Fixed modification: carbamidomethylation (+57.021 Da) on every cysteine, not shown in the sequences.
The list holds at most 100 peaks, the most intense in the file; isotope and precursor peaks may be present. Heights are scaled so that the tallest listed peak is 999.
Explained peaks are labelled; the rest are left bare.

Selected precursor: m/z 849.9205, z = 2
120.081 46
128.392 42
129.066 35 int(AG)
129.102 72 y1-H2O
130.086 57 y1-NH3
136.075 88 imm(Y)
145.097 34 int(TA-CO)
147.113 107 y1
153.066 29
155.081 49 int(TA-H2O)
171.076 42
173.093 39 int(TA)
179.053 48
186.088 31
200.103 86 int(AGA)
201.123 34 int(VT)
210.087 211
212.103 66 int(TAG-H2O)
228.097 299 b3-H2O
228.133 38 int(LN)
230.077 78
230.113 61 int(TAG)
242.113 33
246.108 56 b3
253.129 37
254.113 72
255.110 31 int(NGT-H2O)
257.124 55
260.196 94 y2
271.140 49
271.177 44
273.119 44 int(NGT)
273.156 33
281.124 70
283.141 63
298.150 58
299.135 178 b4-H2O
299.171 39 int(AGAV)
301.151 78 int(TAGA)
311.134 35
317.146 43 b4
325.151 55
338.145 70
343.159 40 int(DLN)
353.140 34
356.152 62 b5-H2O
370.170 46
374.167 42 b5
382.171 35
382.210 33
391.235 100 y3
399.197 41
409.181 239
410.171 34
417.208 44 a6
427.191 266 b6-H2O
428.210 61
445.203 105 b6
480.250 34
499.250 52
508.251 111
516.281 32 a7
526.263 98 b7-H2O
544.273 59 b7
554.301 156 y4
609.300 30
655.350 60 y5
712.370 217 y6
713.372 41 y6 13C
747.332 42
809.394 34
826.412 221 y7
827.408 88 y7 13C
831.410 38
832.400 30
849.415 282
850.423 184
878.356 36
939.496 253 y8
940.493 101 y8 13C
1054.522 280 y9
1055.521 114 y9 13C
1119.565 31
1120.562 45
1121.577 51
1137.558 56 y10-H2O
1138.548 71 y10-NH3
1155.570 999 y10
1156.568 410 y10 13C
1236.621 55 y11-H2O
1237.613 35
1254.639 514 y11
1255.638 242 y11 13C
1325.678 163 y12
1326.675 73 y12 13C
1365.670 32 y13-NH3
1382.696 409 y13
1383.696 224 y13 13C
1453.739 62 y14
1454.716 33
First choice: GSTAGAVTDLNGTYMLK
Probability: 0.99
Modified residues: none
Elemental formula: C72H119N19O26S
Cleavages seen: 14 of 16
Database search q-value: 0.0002
Protein: TonB-dependent receptor (PBR_0283, D8DV04)
Residues: 46-62
Taxon: Segatella baroniae

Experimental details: The sample analysed here came from Segatella baroniae B14. Sample conditions: strain: B14; material: cells; medium: M2-B. Digest: trypsin. Instrument: Q Exactive HF; fragmentation: HCD.